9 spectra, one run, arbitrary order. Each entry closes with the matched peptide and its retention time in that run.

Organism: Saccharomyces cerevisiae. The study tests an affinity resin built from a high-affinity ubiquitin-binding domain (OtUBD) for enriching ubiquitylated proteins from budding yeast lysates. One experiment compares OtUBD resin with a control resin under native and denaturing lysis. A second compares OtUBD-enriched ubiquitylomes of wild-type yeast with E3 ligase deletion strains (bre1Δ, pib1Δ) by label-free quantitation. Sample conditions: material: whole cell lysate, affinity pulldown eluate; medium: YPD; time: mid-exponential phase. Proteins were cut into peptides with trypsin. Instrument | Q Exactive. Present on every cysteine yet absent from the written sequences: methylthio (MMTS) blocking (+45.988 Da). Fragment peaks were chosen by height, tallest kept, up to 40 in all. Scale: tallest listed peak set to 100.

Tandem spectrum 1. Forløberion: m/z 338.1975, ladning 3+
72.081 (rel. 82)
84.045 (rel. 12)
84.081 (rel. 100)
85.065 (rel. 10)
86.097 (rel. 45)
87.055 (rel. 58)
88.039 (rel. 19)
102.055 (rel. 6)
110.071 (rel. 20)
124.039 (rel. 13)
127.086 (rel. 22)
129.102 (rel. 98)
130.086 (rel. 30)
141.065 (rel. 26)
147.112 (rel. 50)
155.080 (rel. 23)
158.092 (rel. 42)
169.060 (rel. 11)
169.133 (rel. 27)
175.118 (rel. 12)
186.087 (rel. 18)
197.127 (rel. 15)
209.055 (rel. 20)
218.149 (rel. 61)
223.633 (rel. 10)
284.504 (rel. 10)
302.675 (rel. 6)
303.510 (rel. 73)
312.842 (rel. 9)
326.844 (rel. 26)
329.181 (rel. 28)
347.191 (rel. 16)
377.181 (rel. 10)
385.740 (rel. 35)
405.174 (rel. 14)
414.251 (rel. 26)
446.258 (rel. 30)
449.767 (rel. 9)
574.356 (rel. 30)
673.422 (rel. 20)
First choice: NAGPVKVEAK, 0.99
Annotation:
72.081 (rel. 82) "immonium V"
84.045 (rel. 12) "immonium E-H2O"
84.081 (rel. 100) "immonium K-NH3"
85.065 (rel. 10) "?"
86.097 (rel. 45) "?"
87.055 (rel. 58) "a1"
88.039 (rel. 19) "?"
102.055 (rel. 6) "immonium E"
110.071 (rel. 20) "?"
124.039 (rel. 13) "?"
127.086 (rel. 22) "int. GP-CO"
129.102 (rel. 98) "y1-H2O"
130.086 (rel. 30) "y1-NH3"
141.065 (rel. 26) "?"
147.112 (rel. 50) "y1"
155.080 (rel. 23) "int. GP"
158.092 (rel. 42) "a2"
169.060 (rel. 11) "b2-NH3"
169.133 (rel. 27) "int. PV-CO"
175.118 (rel. 12) "?"
186.087 (rel. 18) "b2"
197.127 (rel. 15) "int. PV"
209.055 (rel. 20) "?"
218.149 (rel. 61) "y2"
223.633 (rel. 10) "y4^2+"
284.504 (rel. 10) "?"
302.675 (rel. 6) "?"
303.510 (rel. 73) "?"
312.842 (rel. 9) "?"
326.844 (rel. 26) "?"
329.181 (rel. 28) "y3-H2O"
347.191 (rel. 16) "y3"
377.181 (rel. 10) "?"
385.740 (rel. 35) "y7^2+"
405.174 (rel. 14) "?"
414.251 (rel. 26) "y8^2+"
446.258 (rel. 30) "y4"
449.767 (rel. 9) "y9^2+"
574.356 (rel. 30) "y5"
673.422 (rel. 20) "y6"
Elution time: 31.2 minutes

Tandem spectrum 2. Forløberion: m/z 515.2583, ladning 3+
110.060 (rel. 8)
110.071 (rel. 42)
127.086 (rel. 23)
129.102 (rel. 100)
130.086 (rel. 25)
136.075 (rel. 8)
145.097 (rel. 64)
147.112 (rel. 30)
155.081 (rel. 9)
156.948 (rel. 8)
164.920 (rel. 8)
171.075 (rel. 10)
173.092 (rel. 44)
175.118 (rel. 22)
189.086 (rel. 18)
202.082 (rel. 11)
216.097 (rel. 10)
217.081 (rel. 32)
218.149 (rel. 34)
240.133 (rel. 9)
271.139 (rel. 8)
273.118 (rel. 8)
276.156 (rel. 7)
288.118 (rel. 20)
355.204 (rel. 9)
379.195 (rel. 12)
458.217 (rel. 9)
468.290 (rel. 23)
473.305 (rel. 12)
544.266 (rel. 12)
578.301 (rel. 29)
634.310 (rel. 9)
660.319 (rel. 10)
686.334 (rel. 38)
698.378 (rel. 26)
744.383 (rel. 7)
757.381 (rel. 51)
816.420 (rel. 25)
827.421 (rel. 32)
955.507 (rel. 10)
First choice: ATSEAEKETELHAK, 0.99
Annotation:
110.060 (rel. 8) "?"
110.071 (rel. 42) "immonium H"
127.086 (rel. 23) "?"
129.102 (rel. 100) "y1-H2O"
130.086 (rel. 25) "y1-NH3"
136.075 (rel. 8) "?"
145.097 (rel. 64) "a2"
147.112 (rel. 30) "y1"
155.081 (rel. 9) "b2-H2O"
156.948 (rel. 8) "?"
164.920 (rel. 8) "?"
171.075 (rel. 10) "int. TS-H2O"
173.092 (rel. 44) "b2"
175.118 (rel. 22) "?"
189.086 (rel. 18) "int. TS"
202.082 (rel. 11) "?"
216.097 (rel. 10) "?"
217.081 (rel. 32) "int. SE"
218.149 (rel. 34) "y2"
240.133 (rel. 9) "?"
271.139 (rel. 8) "?"
273.118 (rel. 8) "?"
276.156 (rel. 7) "?"
288.118 (rel. 20) "int. SEA"
355.204 (rel. 9) "y3"
379.195 (rel. 12) "?"
458.217 (rel. 9) "?"
468.290 (rel. 23) "y4"
473.305 (rel. 12) "?"
544.266 (rel. 12) "?"
578.301 (rel. 29) "y10^2+"
634.310 (rel. 9) "y11-NH3^2+"
660.319 (rel. 10) "?"
686.334 (rel. 38) "y12^2+"
698.378 (rel. 26) "y6"
744.383 (rel. 7) "?"
757.381 (rel. 51) "?"
816.420 (rel. 25) "?"
827.421 (rel. 32) "y7"
955.507 (rel. 10) "y8"
Elution time: 31.4 minutes

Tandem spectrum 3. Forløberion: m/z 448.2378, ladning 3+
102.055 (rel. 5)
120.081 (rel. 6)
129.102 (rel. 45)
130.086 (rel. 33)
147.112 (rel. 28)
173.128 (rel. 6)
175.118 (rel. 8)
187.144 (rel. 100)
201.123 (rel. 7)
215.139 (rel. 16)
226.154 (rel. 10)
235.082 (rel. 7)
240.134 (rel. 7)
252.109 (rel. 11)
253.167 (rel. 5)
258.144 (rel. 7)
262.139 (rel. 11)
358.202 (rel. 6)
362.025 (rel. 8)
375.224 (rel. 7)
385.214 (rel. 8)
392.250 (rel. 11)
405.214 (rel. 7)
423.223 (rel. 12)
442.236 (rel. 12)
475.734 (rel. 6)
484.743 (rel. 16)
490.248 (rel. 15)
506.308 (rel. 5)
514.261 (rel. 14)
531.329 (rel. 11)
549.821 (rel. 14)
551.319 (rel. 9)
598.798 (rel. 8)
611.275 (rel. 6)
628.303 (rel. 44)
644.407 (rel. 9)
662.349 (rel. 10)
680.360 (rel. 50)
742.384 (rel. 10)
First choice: LRDENPKDLDK, 0.99
Annotation:
102.055 (rel. 5) "immonium E"
120.081 (rel. 6) "?"
129.102 (rel. 45) "y1-H2O"
130.086 (rel. 33) "y1-NH3"
147.112 (rel. 28) "y1"
173.128 (rel. 6) "?"
175.118 (rel. 8) "?"
187.144 (rel. 100) "?"
201.123 (rel. 7) "?"
215.139 (rel. 16) "?"
226.154 (rel. 10) "?"
235.082 (rel. 7) "?"
240.134 (rel. 7) "?"
252.109 (rel. 11) "?"
253.167 (rel. 5) "b2-NH3"
258.144 (rel. 7) "?"
262.139 (rel. 11) "y2"
358.202 (rel. 6) "y6^2+"
362.025 (rel. 8) "?"
375.224 (rel. 7) "y3"
385.214 (rel. 8) "b3"
392.250 (rel. 11) "?"
405.214 (rel. 7) "?"
423.223 (rel. 12) "?"
442.236 (rel. 12) "precursor-H2O^3+"
475.734 (rel. 6) "b8-H2O^2+"
484.743 (rel. 16) "b8^2+"
490.248 (rel. 15) "y4"
506.308 (rel. 5) "?"
514.261 (rel. 14) "b4"
531.329 (rel. 11) "?"
549.821 (rel. 14) "?"
551.319 (rel. 9) "?"
598.798 (rel. 8) "b10^2+"
611.275 (rel. 6) "b5-NH3"
628.303 (rel. 44) "b5"
644.407 (rel. 9) "?"
662.349 (rel. 10) "?"
680.360 (rel. 50) "?"
742.384 (rel. 10) "?"
Elution time: 35.7 minutes

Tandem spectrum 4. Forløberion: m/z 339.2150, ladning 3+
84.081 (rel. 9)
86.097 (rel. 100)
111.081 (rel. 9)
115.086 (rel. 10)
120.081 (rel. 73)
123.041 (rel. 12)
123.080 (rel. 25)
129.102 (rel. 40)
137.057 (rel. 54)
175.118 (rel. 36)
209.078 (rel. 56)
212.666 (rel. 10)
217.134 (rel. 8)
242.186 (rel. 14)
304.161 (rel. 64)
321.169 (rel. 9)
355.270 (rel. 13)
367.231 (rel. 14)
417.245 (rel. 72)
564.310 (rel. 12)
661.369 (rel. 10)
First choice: LKIPFLER, 0.98
Annotation:
84.081 (rel. 9) "immonium K-NH3"
86.097 (rel. 100) "immonium L/I"
111.081 (rel. 9) "?"
115.086 (rel. 10) "?"
120.081 (rel. 73) "immonium F"
123.041 (rel. 12) "?"
123.080 (rel. 25) "?"
129.102 (rel. 40) "?"
137.057 (rel. 54) "?"
175.118 (rel. 36) "y1"
209.078 (rel. 56) "?"
212.666 (rel. 10) "?"
217.134 (rel. 8) "?"
242.186 (rel. 14) "b2"
304.161 (rel. 64) "y2"
321.169 (rel. 9) "?"
355.270 (rel. 13) "b3"
367.231 (rel. 14) "?"
417.245 (rel. 72) "y3"
564.310 (rel. 12) "y4"
661.369 (rel. 10) "y5"
Elution time: 124.9 minutes

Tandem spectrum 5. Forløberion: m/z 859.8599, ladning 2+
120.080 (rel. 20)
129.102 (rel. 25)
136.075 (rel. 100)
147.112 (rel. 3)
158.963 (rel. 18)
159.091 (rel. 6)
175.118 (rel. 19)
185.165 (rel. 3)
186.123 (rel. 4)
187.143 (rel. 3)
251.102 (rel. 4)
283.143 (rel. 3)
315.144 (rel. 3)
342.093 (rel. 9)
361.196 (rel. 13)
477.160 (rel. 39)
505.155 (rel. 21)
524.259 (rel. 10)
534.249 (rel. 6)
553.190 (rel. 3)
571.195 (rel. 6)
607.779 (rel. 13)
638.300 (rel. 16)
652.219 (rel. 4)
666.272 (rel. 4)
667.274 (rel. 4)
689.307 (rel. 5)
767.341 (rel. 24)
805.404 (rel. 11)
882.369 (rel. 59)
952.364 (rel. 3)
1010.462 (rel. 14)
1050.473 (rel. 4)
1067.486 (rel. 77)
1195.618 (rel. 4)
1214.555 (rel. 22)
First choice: (-17.03)-QDDYFGKDENYWR, 0.99
Annotation:
120.080 (rel. 20) "immonium F"
129.102 (rel. 25) "?"
136.075 (rel. 100) "immonium Y"
147.112 (rel. 3) "?"
158.963 (rel. 18) "?"
159.091 (rel. 6) "immonium W"
175.118 (rel. 19) "y1"
185.165 (rel. 3) "?"
186.123 (rel. 4) "int. GK"
187.143 (rel. 3) "?"
251.102 (rel. 4) "?"
283.143 (rel. 3) "?"
315.144 (rel. 3) "?"
342.093 (rel. 9) "b3"
361.196 (rel. 13) "y2"
477.160 (rel. 39) "a4"
505.155 (rel. 21) "b4"
524.259 (rel. 10) "y3"
534.249 (rel. 6) "y8^2+"
553.190 (rel. 3) "?"
571.195 (rel. 6) "?"
607.779 (rel. 13) "y9^2+"
638.300 (rel. 16) "y4"
652.219 (rel. 4) "b5"
666.272 (rel. 4) "?"
667.274 (rel. 4) "?"
689.307 (rel. 5) "y10^2+"
767.341 (rel. 24) "y5"
805.404 (rel. 11) "?"
882.369 (rel. 59) "y6"
952.364 (rel. 3) "b8"
1010.462 (rel. 14) "y7"
1050.473 (rel. 4) "?"
1067.486 (rel. 77) "y8"
1195.618 (rel. 4) "?"
1214.555 (rel. 22) "y9"
Elution time: 113.6 minutes

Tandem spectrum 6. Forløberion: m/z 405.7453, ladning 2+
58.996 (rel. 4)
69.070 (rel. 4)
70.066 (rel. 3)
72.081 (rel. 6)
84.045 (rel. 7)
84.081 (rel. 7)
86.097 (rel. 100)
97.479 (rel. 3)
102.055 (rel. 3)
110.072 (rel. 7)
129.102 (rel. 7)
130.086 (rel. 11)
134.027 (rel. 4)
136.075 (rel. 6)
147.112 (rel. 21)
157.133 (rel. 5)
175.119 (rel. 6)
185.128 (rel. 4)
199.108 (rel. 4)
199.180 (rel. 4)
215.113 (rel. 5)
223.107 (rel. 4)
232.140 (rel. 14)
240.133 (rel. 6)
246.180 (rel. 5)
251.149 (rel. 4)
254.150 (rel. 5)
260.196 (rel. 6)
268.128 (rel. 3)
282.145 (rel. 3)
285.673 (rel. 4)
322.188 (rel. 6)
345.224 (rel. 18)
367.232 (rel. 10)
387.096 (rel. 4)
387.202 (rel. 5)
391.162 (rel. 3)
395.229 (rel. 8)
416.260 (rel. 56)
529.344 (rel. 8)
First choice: (-17.03)-QGLIALGR, 0.99
Annotation:
58.996 (rel. 4) "?"
69.070 (rel. 4) "?"
70.066 (rel. 3) "?"
72.081 (rel. 6) "?"
84.045 (rel. 7) "a1"
84.081 (rel. 7) "?"
86.097 (rel. 100) "immonium L/I"
97.479 (rel. 3) "?"
102.055 (rel. 3) "?"
110.072 (rel. 7) "?"
129.102 (rel. 7) "?"
130.086 (rel. 11) "?"
134.027 (rel. 4) "?"
136.075 (rel. 6) "?"
147.112 (rel. 21) "?"
157.133 (rel. 5) "int. IA-CO"
175.119 (rel. 6) "y1"
185.128 (rel. 4) "int. IA"
199.108 (rel. 4) "?"
199.180 (rel. 4) "?"
215.113 (rel. 5) "y2-NH3"
223.107 (rel. 4) "?"
232.140 (rel. 14) "y2"
240.133 (rel. 6) "?"
246.180 (rel. 5) "?"
251.149 (rel. 4) "?"
254.150 (rel. 5) "a3"
260.196 (rel. 6) "?"
268.128 (rel. 3) "?"
282.145 (rel. 3) "b3"
285.673 (rel. 4) "?"
322.188 (rel. 6) "?"
345.224 (rel. 18) "y3"
367.232 (rel. 10) "a4"
387.096 (rel. 4) "?"
387.202 (rel. 5) "?"
391.162 (rel. 3) "?"
395.229 (rel. 8) "b4"
416.260 (rel. 56) "y4"
529.344 (rel. 8) "y5"
Elution time: 110.4 minutes

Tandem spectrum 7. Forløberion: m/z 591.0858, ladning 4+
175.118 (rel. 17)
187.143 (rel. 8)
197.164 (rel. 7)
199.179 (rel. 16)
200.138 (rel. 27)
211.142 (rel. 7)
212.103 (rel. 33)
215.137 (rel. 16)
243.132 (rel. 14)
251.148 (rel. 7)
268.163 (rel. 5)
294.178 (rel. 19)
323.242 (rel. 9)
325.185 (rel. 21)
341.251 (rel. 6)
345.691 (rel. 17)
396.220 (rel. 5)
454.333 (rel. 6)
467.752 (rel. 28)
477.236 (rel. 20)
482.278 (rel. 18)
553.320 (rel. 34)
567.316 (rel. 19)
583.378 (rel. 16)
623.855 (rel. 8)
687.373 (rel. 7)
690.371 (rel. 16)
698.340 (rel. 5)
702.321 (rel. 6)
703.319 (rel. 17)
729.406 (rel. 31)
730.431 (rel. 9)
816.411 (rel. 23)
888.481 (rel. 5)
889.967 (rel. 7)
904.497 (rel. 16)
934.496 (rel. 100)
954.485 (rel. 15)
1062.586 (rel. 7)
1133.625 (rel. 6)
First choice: KVIIEFSSPNIAKPFHAGHLR, 0.99
Annotation:
175.118 (rel. 17) "y1"
187.143 (rel. 8) "?"
197.164 (rel. 7) "?"
199.179 (rel. 16) "?"
200.138 (rel. 27) "int. AK"
211.142 (rel. 7) "b2-NH3"
212.103 (rel. 33) "int. PN"
215.137 (rel. 16) "int. IE-CO"
243.132 (rel. 14) "int. IE"
251.148 (rel. 7) "int. HL"
268.163 (rel. 5) "?"
294.178 (rel. 19) "?"
323.242 (rel. 9) "b3-H2O"
325.185 (rel. 21) "int. PNI"
341.251 (rel. 6) "b3"
345.691 (rel. 17) "y6^2+"
396.220 (rel. 5) "int. PNIA"
454.333 (rel. 6) "b4"
467.752 (rel. 28) "y8^2+"
477.236 (rel. 20) "?"
482.278 (rel. 18) "y4"
553.320 (rel. 34) "y5"
567.316 (rel. 19) "y10^2+"
583.378 (rel. 16) "b5"
623.855 (rel. 8) "y11^2+"
687.373 (rel. 7) "?"
690.371 (rel. 16) "y6"
698.340 (rel. 5) "?"
702.321 (rel. 6) "?"
703.319 (rel. 17) "?"
729.406 (rel. 31) "y13^2+"
730.431 (rel. 9) "b6"
816.411 (rel. 23) "?"
888.481 (rel. 5) "?"
889.967 (rel. 7) "y16^2+"
904.497 (rel. 16) "b8"
934.496 (rel. 100) "y8"
954.485 (rel. 15) "y17^2+"
1062.586 (rel. 7) "y9"
1133.625 (rel. 6) "y10"
Elution time: 103.9 minutes

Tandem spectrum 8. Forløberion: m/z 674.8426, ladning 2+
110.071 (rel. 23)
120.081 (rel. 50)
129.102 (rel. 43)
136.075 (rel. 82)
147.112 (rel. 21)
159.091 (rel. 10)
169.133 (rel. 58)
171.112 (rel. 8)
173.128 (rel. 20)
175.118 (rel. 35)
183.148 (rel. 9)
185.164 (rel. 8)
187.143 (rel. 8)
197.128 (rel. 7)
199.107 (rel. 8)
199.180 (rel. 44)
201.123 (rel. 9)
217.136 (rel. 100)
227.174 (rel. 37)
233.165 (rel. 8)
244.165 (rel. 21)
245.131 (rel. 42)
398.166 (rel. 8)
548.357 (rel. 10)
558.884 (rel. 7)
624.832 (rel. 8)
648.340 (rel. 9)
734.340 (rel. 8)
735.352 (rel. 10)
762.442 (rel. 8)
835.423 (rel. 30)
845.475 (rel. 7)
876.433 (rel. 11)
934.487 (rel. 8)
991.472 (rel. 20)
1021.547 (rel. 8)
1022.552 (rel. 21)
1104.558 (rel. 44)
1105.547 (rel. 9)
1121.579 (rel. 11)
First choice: IMLDDIFQEPK, 0.99
Annotation:
110.071 (rel. 23) "?"
120.081 (rel. 50) "immonium F"
129.102 (rel. 43) "y1-H2O"
136.075 (rel. 82) "?"
147.112 (rel. 21) "y1"
159.091 (rel. 10) "?"
169.133 (rel. 58) "?"
171.112 (rel. 8) "?"
173.128 (rel. 20) "?"
175.118 (rel. 35) "?"
183.148 (rel. 9) "?"
185.164 (rel. 8) "?"
187.143 (rel. 8) "?"
197.128 (rel. 7) "?"
199.107 (rel. 8) "?"
199.180 (rel. 44) "?"
201.123 (rel. 9) "?"
217.136 (rel. 100) "a2"
227.174 (rel. 37) "?"
233.165 (rel. 8) "?"
244.165 (rel. 21) "y2"
245.131 (rel. 42) "b2"
398.166 (rel. 8) "?"
548.357 (rel. 10) "?"
558.884 (rel. 7) "?"
624.832 (rel. 8) "?"
648.340 (rel. 9) "y5"
734.340 (rel. 8) "?"
735.352 (rel. 10) "?"
762.442 (rel. 8) "?"
835.423 (rel. 30) "?"
845.475 (rel. 7) "?"
876.433 (rel. 11) "y7"
934.487 (rel. 8) "?"
991.472 (rel. 20) "y8"
1021.547 (rel. 8) "?"
1022.552 (rel. 21) "?"
1104.558 (rel. 44) "y9"
1105.547 (rel. 9) "?"
1121.579 (rel. 11) "?"
Elution time: 141.7 minutes

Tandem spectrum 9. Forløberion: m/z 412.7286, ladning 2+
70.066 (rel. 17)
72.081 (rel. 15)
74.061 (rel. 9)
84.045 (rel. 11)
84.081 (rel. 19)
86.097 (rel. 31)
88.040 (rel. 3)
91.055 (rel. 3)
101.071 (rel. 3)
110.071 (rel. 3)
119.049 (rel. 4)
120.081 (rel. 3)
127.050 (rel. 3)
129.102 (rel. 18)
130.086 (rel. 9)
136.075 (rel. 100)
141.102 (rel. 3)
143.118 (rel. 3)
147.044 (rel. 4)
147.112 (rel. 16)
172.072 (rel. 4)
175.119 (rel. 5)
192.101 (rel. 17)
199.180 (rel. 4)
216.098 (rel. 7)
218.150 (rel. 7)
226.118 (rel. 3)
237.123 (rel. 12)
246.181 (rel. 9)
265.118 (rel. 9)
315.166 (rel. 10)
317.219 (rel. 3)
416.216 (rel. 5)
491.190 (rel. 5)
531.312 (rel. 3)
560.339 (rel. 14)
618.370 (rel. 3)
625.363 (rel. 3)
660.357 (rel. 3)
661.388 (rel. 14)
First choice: YTTNVVK, 0.95
Annotation:
70.066 (rel. 17) "?"
72.081 (rel. 15) "immonium V"
74.061 (rel. 9) "immonium T"
84.045 (rel. 11) "?"
84.081 (rel. 19) "immonium K-NH3"
86.097 (rel. 31) "?"
88.040 (rel. 3) "?"
91.055 (rel. 3) "?"
101.071 (rel. 3) "?"
110.071 (rel. 3) "?"
119.049 (rel. 4) "?"
120.081 (rel. 3) "?"
127.050 (rel. 3) "?"
129.102 (rel. 18) "y1-H2O"
130.086 (rel. 9) "y1-NH3"
136.075 (rel. 100) "immonium Y"
141.102 (rel. 3) "?"
143.118 (rel. 3) "?"
147.044 (rel. 4) "?"
147.112 (rel. 16) "y1"
172.072 (rel. 4) "?"
175.119 (rel. 5) "?"
192.101 (rel. 17) "?"
199.180 (rel. 4) "?"
216.098 (rel. 7) "int. TN"
218.150 (rel. 7) "?"
226.118 (rel. 3) "?"
237.123 (rel. 12) "a2"
246.181 (rel. 9) "y2"
265.118 (rel. 9) "b2"
315.166 (rel. 10) "int. TNV"
317.219 (rel. 3) "?"
416.216 (rel. 5) "int. TTNV"
491.190 (rel. 5) "?"
531.312 (rel. 3) "?"
560.339 (rel. 14) "y5"
618.370 (rel. 3) "?"
625.363 (rel. 3) "?"
660.357 (rel. 3) "?"
661.388 (rel. 14) "y6"
Elution time: 37.5 minutes